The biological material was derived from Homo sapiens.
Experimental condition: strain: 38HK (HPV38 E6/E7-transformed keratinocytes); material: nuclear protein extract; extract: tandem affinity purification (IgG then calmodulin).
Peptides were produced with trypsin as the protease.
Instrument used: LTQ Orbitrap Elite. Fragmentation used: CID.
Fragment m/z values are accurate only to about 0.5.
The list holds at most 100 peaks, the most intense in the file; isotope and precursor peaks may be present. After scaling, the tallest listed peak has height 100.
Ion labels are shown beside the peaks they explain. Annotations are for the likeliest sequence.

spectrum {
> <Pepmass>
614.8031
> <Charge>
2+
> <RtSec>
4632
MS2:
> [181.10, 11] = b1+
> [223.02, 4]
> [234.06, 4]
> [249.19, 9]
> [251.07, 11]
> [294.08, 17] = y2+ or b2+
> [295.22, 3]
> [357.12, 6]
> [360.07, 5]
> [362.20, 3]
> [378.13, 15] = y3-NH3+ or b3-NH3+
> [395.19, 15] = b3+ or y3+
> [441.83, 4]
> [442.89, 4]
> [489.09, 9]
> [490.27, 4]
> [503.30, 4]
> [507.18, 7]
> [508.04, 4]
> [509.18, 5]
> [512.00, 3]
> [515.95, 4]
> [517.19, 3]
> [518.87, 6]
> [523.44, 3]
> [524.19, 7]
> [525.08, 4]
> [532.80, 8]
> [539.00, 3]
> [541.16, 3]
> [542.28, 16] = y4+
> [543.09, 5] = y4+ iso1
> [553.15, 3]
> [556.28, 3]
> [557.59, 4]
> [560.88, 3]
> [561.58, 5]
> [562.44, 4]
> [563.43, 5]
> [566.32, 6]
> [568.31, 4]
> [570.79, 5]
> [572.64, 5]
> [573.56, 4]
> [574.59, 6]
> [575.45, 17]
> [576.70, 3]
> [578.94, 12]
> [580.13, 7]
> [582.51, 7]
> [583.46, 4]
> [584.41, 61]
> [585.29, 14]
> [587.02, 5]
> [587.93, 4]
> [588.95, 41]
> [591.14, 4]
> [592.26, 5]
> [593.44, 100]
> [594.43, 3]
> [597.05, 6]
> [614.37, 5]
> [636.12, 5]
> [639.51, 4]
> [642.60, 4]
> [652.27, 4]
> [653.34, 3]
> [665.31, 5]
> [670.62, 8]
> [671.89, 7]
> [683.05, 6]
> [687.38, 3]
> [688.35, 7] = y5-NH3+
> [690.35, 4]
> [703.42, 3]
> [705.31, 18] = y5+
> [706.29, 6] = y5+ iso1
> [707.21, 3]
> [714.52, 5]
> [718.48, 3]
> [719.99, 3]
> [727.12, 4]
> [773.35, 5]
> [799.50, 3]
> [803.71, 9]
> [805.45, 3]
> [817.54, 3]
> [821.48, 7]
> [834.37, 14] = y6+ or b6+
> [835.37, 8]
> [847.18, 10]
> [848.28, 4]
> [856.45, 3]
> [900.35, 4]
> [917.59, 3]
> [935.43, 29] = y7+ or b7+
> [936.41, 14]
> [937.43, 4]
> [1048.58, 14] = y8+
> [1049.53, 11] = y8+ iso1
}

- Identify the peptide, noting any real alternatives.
  [Carbamyl]-HLTEYFTFK
ID confidence: 90%
Lower-ranked matches: nothing close